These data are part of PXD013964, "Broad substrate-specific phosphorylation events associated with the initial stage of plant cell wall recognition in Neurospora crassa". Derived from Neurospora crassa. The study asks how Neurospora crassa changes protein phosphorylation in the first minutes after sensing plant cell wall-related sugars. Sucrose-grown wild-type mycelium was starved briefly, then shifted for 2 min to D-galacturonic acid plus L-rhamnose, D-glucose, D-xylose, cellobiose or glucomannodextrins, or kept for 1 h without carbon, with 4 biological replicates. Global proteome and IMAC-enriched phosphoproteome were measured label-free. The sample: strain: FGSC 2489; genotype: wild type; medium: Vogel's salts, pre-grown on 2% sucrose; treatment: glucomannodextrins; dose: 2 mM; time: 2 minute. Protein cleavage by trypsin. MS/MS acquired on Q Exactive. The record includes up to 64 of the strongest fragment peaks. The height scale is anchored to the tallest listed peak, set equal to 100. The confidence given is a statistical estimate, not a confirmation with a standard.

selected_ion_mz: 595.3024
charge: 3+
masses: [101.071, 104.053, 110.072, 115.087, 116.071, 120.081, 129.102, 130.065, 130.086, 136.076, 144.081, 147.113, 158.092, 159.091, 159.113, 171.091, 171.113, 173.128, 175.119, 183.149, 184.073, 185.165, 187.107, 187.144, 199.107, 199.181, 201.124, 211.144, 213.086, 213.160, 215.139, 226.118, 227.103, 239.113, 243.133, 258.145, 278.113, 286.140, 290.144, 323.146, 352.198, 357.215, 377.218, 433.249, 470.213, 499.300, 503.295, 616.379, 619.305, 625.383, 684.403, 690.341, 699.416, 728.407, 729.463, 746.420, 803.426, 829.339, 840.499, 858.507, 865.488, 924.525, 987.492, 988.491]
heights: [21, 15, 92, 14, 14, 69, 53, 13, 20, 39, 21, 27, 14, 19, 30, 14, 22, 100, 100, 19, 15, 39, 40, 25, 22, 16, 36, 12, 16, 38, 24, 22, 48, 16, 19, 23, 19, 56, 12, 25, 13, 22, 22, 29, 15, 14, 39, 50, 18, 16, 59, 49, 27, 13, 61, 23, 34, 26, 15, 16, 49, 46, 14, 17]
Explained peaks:
104.053 → imm(M)
110.072 → imm(H)
120.081 → imm(F)
158.092 → a2
175.119 → y1
323.146 → b3
470.213 → b4
503.295 → y4
616.379 → y5
729.463 → y6
829.339 → b8
840.499 → y7-H2O
858.507 → y7
Best match: ANHFMGGNPELLNTLR
Assignment confidence: confident
Mods: none
Chemical formula: C77H122N24O23S
Calculated monoisotopic mass: 1782.8835 Da
Precursor mass error: +1.0 ppm
Matched intensity: 28%
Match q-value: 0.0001
Protein: Paired amphipathic helix protein Sin3a (NCU02578, V5IRH1)
Organism: Neurospora crassa
Precursor neutral mass: 1782.885 Da